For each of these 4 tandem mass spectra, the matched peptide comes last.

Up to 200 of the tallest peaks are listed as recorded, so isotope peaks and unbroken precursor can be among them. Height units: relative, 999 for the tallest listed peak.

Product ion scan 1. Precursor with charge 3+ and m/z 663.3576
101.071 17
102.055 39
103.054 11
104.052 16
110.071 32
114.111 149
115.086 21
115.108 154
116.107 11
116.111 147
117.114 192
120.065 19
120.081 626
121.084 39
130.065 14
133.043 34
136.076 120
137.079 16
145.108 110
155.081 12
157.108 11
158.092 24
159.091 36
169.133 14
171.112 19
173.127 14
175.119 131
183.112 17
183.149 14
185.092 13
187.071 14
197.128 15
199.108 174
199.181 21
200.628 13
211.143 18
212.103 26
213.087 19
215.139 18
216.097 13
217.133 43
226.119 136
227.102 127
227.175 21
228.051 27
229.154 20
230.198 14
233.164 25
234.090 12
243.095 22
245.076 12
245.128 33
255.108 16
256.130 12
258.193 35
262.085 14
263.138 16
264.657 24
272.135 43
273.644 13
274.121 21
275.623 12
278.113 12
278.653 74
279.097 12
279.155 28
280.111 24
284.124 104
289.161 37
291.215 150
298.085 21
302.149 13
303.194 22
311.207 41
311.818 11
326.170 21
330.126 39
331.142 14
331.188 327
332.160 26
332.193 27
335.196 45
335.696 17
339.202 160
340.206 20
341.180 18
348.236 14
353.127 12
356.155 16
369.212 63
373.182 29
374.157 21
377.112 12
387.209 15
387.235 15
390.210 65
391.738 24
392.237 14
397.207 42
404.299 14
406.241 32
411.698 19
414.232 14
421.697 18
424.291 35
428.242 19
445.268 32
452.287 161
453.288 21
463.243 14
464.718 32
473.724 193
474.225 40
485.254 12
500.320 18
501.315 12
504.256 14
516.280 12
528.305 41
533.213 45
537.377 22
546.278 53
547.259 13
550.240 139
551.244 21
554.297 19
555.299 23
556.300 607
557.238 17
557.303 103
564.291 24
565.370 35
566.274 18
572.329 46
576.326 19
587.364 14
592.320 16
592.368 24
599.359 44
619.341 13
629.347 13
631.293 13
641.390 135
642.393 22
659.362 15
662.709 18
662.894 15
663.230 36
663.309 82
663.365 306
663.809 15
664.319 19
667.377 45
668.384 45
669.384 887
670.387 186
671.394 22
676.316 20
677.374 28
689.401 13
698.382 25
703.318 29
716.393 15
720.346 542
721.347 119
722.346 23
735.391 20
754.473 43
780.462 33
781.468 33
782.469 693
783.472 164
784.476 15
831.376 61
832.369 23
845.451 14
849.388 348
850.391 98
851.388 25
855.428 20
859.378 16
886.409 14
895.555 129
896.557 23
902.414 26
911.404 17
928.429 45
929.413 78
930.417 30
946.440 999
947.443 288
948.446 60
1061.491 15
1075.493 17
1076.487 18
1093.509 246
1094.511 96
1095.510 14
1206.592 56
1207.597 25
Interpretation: [+144.1021]-WPQILIFPEGLC[+57.0215]TNR
Assignment confidence: almost certain
Alternatives: -
Bonds covered: 13 of 14
Labelled peaks: {"175.119": "y1", "289.161": "y2", "390.210": "y3", "550.240": "y4", "275.623": "y4 2+", "720.346": "y6", "849.388": "y7", "946.440": "y8", "473.724": "y8 2+", "1093.509": "y9", "547.259": "y9 2+", "1206.592": "y10", "331.188": "b1", "428.242": "b2", "556.300": "b3", "669.384": "b4", "782.469": "b5", "895.555": "b6", "157.108": "y1-H2O", "158.092": "y1-NH3", "272.135": "y2-NH3", "373.182": "y3-NH3", "533.213": "y4-NH3", "703.318": "y6-NH3", "831.376": "y7-H2O", "832.369": "y7-NH3", "928.429": "y8-H2O", "929.413": "y8-NH3", "464.718": "y8-H2O 2+", "1075.493": "y9-H2O", "1076.487": "y9-NH3", "303.194": "a1", "528.305": "a3", "641.390": "a4", "754.473": "a5", "171.112": "int GL", "187.071": "int EG", "199.108": "int PE-CO", "199.181": "int IL-CO", "216.097": "int TN", "217.133": "int FP-CO", "226.119": "int PQ", "227.102": "int PE", "227.175": "int IL", "234.090": "int C[+57.0215]T-CO", "245.128": "int FP", "262.085": "int C[+57.0215]T", "274.121": "int LC[+57.0215]", "284.124": "int PEG", "331.142": "int GLC[+57.0215]", "339.202": "int PQI", "397.207": "int PEGL", "452.287": "int PQIL", "557.238": "int PEGLC[+57.0215]", "565.370": "int PQILI", "101.071": "imm. Q", "102.055": "imm. E", "120.081": "imm. F", "133.043": "imm. C(cam)", "159.091": "imm. W", "145.108": "intact tag", "114.111": "reporter ion", "115.108": "reporter ion", "116.107": "reporter ion", "116.111": "reporter ion", "117.114": "reporter ion", "121.084": "imm. F isotope", "332.193": "b1 isotope", "340.206": "int PQI isotope", "453.288": "int PQIL isotope", "474.225": "y8 2+ isotope", "551.244": "y4 isotope", "557.303": "b3 isotope", "642.393": "a4 isotope", "670.387": "b4 isotope", "671.394": "b4 2nd isotope", "721.347": "y6 isotope", "722.346": "y6 2nd isotope", "783.472": "b5 isotope", "784.476": "b5 2nd isotope", "850.391": "y7 isotope", "851.388": "y7 2nd isotope", "896.557": "b6 isotope", "930.417": "y8-NH3 isotope", "947.443": "y8 isotope", "948.446": "y8 2nd isotope", "1094.511": "y9 isotope", "1095.510": "y9 2nd isotope", "1207.597": "y10 isotope"}

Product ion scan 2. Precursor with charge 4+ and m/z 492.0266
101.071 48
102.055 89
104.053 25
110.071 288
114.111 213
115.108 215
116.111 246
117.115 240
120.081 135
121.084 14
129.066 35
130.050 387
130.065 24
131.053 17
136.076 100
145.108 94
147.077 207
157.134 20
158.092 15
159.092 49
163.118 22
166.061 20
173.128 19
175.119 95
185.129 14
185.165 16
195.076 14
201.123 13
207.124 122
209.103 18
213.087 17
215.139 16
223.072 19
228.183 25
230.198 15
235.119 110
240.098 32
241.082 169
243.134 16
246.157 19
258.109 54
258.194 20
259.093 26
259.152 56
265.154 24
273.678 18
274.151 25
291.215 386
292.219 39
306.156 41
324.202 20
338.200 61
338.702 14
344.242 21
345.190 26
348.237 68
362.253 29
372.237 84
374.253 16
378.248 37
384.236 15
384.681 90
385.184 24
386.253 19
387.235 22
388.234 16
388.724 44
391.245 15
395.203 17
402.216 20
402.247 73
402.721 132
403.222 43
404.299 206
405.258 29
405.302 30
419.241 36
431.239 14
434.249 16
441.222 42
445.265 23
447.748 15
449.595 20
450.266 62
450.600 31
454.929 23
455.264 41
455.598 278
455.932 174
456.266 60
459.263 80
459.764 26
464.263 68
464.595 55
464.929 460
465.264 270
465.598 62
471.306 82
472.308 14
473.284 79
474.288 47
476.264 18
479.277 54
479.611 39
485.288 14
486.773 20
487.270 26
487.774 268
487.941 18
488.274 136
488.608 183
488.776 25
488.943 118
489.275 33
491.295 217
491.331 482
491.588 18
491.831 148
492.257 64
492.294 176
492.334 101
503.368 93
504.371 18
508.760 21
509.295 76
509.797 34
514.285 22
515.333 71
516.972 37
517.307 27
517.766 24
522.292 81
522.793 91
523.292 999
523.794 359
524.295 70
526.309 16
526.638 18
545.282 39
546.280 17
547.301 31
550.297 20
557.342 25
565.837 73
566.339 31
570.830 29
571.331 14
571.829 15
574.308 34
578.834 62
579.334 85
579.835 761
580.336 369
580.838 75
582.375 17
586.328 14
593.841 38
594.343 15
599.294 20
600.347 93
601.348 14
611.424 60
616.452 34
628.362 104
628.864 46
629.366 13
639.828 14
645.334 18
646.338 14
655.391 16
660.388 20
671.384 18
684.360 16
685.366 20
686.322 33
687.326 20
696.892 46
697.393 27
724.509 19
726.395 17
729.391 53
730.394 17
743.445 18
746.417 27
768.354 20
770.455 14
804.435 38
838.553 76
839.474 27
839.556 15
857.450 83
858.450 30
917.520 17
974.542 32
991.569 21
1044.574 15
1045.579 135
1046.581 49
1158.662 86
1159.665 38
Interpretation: [+144.1021]-K[+144.1021]EEELGALPHAILEQ
Assignment confidence: almost certain
Alternatives: -
Bonds covered: 12 of 14
Labelled peaks: {"147.077": "y1", "273.678": "b2 2+", "338.200": "b3 2+", "804.435": "b4", "402.721": "b4 2+", "917.520": "b5", "459.263": "b5 2+", "974.542": "b6", "487.774": "b6 2+", "1045.579": "b7", "523.292": "b7 2+", "1158.662": "b8", "579.835": "b8 2+", "628.362": "b9 2+", "696.892": "b10 2+", "464.929": "b10 3+", "488.608": "b11 3+", "526.309": "b12 3+", "129.066": "y1-H2O", "130.050": "y1-NH3", "258.109": "y2-H2O", "259.093": "y2-NH3", "514.285": "b7-H2O 2+", "570.830": "b8-H2O 2+", "157.134": "int AL-CO", "185.129": "int AL", "207.124": "int PH-CO", "209.103": "int HA", "215.139": "int EL-CO", "235.119": "int PH", "243.134": "int EL", "306.156": "int PHA", "419.241": "int ALPH", "101.071": "imm. Q", "102.055": "imm. E", "110.071": "imm. H", "145.108": "intact tag", "114.111": "reporter ion", "115.108": "reporter ion", "116.111": "reporter ion", "117.115": "reporter ion", "131.053": "y1-NH3 isotope", "338.702": "b3 2+ isotope", "403.222": "b4 2+ isotope", "459.764": "b5 2+ isotope", "465.264": "b10 3+ isotope", "465.598": "b10 3+ 2nd isotope", "488.274": "b6 2+ isotope", "488.776": "b6 2+ 2nd isotope", "488.943": "b11 3+ isotope", "489.275": "b11 3+ 2nd isotope", "523.794": "b7 2+ isotope", "524.295": "b7 2+ 2nd isotope", "571.331": "b8-H2O 2+ isotope", "571.829": "b8-H2O 2+ 2nd isotope", "580.336": "b8 2+ isotope", "580.838": "b8 2+ 2nd isotope", "628.864": "b9 2+ isotope", "629.366": "b9 2+ 2nd isotope", "697.393": "b10 2+ isotope", "1046.581": "b7 isotope", "1159.665": "b8 isotope"}

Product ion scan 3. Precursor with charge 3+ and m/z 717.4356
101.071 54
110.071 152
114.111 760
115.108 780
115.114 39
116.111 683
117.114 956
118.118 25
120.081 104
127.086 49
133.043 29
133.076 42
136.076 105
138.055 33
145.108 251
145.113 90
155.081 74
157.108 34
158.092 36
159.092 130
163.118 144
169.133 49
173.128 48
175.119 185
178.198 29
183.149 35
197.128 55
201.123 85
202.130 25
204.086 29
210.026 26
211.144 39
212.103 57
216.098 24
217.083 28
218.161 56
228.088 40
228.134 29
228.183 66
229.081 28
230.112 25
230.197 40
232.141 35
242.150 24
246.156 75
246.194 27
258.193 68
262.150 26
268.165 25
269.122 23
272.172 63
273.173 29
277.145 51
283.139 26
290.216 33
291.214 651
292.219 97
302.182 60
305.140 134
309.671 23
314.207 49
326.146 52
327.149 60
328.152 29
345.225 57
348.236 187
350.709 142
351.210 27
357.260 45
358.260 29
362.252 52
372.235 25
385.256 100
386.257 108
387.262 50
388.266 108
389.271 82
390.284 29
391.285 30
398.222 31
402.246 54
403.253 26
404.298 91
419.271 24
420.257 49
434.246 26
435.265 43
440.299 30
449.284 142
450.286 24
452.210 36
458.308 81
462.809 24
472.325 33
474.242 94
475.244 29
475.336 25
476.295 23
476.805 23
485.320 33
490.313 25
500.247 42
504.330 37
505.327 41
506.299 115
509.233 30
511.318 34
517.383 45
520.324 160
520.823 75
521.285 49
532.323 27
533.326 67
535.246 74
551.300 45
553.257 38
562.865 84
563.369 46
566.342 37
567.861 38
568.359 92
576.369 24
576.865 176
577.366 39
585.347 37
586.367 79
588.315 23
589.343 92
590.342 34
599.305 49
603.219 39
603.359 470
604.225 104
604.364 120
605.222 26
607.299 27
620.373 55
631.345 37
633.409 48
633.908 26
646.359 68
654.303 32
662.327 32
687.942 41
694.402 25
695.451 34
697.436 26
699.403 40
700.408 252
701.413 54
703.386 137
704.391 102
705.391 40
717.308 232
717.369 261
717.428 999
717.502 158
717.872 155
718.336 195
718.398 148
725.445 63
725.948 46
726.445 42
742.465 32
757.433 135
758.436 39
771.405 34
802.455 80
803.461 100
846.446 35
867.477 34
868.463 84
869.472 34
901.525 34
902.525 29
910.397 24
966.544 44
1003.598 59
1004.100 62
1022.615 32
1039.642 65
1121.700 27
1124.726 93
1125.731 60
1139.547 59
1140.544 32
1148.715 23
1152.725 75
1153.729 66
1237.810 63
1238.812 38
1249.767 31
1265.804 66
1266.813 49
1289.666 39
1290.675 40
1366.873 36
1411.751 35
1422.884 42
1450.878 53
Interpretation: [+144.1021]-TVLQRPLSLIQGPPGTGK[+144.1021]
Assignment confidence: almost certain
Alternatives: -
Bonds covered: 16 of 17
Labelled peaks: {"291.214": "y1", "348.236": "y2", "449.284": "y3", "506.299": "y4", "603.359": "y5", "302.182": "y5 2+", "700.408": "y6", "350.709": "y6 2+", "757.433": "y7", "246.156": "b1", "345.225": "b2", "458.308": "b3", "586.367": "b4", "742.465": "b5", "476.805": "b7 2+", "1039.642": "b8", "520.324": "b8 2+", "1152.725": "b9", "576.865": "b9 2+", "1265.804": "b10", "633.409": "b10 2+", "697.436": "b11 2+", "1450.878": "b12", "585.347": "y5-H2O", "867.477": "y8-H2O", "868.463": "y8-NH3", "434.246": "y8-H2O 2+", "440.299": "b3-H2O", "568.359": "b4-H2O", "725.445": "b5-NH3", "1022.615": "b8-NH3", "511.318": "b8-H2O 2+", "567.861": "b9-H2O 2+", "218.161": "a1", "1124.726": "a9", "1237.810": "a10", "1422.884": "a12", "127.086": "int GP-CO", "155.081": "int GP", "173.128": "int LS-CO", "183.149": "int PL-CO", "201.123": "int LS", "211.144": "int PL", "216.098": "int GTG", "242.150": "int LQ", "283.139": "int QGP", "314.207": "int LSL", "101.071": "imm. Q", "145.108": "intact tag", "114.111": "reporter ion", "115.108": "reporter ion", "115.114": "reporter ion", "116.111": "reporter ion", "117.114": "reporter ion", "118.118": "reporter ion isotope", "292.219": "y1 isotope", "351.210": "y6 2+ isotope", "450.286": "y3 isotope", "520.823": "b8 2+ isotope", "577.366": "b9 2+ isotope", "604.364": "y5 isotope", "633.908": "b10 2+ isotope", "701.413": "y6 isotope", "726.445": "b5-NH3 isotope", "758.436": "y7 isotope", "869.472": "y8-NH3 isotope", "1125.731": "a9 isotope", "1153.729": "b9 isotope", "1238.812": "a10 isotope", "1266.813": "b10 isotope"}

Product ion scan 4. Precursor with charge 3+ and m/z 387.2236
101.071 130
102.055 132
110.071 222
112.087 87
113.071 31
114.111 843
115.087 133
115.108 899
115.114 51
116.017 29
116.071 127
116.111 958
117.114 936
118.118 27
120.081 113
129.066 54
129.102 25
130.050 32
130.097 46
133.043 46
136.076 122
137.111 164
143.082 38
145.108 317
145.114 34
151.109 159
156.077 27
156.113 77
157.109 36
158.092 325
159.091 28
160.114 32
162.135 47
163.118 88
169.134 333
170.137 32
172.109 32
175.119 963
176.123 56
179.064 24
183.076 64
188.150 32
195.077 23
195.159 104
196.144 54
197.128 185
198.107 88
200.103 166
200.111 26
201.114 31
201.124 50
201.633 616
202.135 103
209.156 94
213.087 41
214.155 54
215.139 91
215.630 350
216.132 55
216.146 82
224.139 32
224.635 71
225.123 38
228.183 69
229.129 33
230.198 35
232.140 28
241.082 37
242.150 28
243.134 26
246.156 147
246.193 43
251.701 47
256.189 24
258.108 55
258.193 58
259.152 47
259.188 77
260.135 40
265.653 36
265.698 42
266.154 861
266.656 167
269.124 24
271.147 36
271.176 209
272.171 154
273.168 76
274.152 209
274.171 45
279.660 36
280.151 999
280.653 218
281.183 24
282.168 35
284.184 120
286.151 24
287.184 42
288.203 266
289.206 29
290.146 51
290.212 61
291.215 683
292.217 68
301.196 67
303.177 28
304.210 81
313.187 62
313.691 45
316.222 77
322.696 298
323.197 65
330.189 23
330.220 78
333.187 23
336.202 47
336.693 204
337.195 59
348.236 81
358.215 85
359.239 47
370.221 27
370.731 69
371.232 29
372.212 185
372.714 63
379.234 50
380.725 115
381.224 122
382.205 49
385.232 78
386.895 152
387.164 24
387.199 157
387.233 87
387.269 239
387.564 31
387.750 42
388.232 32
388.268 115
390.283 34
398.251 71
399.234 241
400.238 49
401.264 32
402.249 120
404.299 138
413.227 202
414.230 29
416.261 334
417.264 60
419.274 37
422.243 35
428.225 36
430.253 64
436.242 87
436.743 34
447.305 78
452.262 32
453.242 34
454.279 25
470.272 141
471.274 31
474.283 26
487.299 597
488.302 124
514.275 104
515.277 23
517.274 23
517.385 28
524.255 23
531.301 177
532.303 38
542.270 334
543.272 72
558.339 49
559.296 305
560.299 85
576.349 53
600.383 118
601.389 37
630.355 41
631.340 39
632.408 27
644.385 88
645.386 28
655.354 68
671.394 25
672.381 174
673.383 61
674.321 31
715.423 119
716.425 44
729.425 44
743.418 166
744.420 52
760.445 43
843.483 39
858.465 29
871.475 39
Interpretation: [+144.1021]-ERLEAELR
Assignment confidence: almost certain
Alternatives: -
Bonds covered: 7 of 7
Labelled peaks: {"175.119": "y1", "288.203": "y2", "274.152": "b1", "430.253": "b2", "215.630": "b2 2+", "272.171": "b3 2+", "672.381": "b4", "336.693": "b4 2+", "743.418": "b5", "372.212": "b5 2+", "157.109": "y1-H2O", "158.092": "y1-NH3", "271.176": "y2-NH3", "399.234": "y3-H2O", "470.272": "y4-H2O", "413.227": "b2-NH3", "655.354": "b4-NH3", "246.156": "a1", "644.385": "a4", "715.423": "a5", "381.224": "precursor-H2O 3+", "102.055": "imm. E", "112.087": "imm. R-NH3", "145.108": "intact tag", "114.111": "reporter ion", "115.108": "reporter ion", "115.114": "reporter ion", "116.111": "reporter ion", "117.114": "reporter ion", "118.118": "reporter ion isotope", "176.123": "y1 isotope", "216.132": "b2 2+ isotope", "289.206": "y2 isotope", "337.195": "b4 2+ isotope", "372.714": "b5 2+ isotope", "400.238": "y3-H2O isotope", "414.230": "b2-NH3 isotope", "471.274": "y4-H2O isotope", "645.386": "a4 isotope", "673.383": "b4 isotope", "716.425": "a5 isotope", "744.420": "b5 isotope"}

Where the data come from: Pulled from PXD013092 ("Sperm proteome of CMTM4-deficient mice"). The sample was obtained from Mus musculus. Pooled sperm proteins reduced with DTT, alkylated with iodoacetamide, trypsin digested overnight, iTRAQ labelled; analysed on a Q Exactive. Protein cleavage by trypsin. The peptides were measured on Q Exactive.